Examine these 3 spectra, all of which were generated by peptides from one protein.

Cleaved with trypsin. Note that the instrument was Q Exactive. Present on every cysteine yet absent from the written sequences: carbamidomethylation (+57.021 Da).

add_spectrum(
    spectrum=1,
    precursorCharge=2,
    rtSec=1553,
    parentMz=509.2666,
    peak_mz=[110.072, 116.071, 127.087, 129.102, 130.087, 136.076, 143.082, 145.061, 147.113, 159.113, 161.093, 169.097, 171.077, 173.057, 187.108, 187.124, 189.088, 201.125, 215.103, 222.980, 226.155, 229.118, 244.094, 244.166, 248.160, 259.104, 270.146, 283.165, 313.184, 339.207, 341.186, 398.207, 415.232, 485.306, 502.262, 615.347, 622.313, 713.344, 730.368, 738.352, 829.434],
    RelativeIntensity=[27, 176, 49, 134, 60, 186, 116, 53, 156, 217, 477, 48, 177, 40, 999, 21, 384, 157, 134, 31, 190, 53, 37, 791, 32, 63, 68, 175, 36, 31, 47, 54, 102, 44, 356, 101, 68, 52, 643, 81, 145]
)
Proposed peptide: TSVDLSGNPK
Posterior probability: 99%
Peaks accounted for: 129.102 y1-H2O; 130.087 y1-NH3; 145.061 internal-SG; 147.113 y1; 159.113 internal-SV-CO; 161.093 a2; 169.097 internal-SV-H2O; 171.077 b2-H2O; 187.108 internal-SV; 189.088 b2; 201.125 internal-LS; 215.103 internal-VD; 226.155 y2-H2O; 229.118 internal-DL; 244.166 y2; 259.104 internal-SGN; 270.146 b3-H2O; 341.186 y3-NH3; 398.207 y4-NH3; 415.232 y4; 502.262 y5; 615.347 y6; 713.344 y7-NH3; 730.368 y7; 829.434 y8

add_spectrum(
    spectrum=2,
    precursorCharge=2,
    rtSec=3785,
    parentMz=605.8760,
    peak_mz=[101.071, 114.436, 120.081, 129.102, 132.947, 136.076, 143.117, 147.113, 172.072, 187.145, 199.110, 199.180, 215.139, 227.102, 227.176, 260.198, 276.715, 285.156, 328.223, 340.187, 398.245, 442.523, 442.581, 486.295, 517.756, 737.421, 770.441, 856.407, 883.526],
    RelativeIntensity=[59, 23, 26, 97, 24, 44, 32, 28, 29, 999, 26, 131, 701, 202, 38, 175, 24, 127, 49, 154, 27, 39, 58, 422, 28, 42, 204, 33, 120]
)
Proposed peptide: TLILGNLPELK
Posterior probability: 99%
Peaks accounted for: 129.102 y1-H2O; 147.113 y1; 172.072 internal-GN; 187.145 a2; 199.110 internal-PE-CO; 199.180 internal-LI-CO; 215.139 b2; 227.102 internal-PE; 227.176 internal-LI; 260.198 y2; 285.156 internal-LGN; 328.223 b3; 340.187 internal-LPE; 486.295 y4; 770.441 y7; 883.526 y8

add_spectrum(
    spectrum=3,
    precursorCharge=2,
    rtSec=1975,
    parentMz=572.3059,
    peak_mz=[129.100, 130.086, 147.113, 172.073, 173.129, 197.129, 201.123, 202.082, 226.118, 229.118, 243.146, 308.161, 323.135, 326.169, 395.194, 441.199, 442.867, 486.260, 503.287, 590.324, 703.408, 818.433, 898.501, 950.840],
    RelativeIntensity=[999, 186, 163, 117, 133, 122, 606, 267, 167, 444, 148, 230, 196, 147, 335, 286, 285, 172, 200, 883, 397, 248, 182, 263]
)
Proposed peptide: [Gln->pyro-Glu]-QTLDLSNNKK
Posterior probability: 99%
Peaks accounted for: 130.086 y1-NH3; 147.113 y1; 173.129 internal-LS-CO; 201.123 internal-LS; 202.082 internal-SN; 229.118 internal-LD; 243.146 internal-NK; 308.161 b3-H2O; 326.169 b3; 441.199 b4; 486.260 y4-NH3; 503.287 y4; 590.324 y5; 703.408 y6; 818.433 y7

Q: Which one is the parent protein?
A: Uncharacterized protein (HMPREF9195_00560, A0AA87NNN3, Treponema medium).

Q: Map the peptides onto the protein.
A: QTLDLSNNKK (169-178), TSVDLSGNPK (228-237), TLILGNLPELK (342-352).

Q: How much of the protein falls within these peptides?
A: 31 of the 511 residues, or 6%.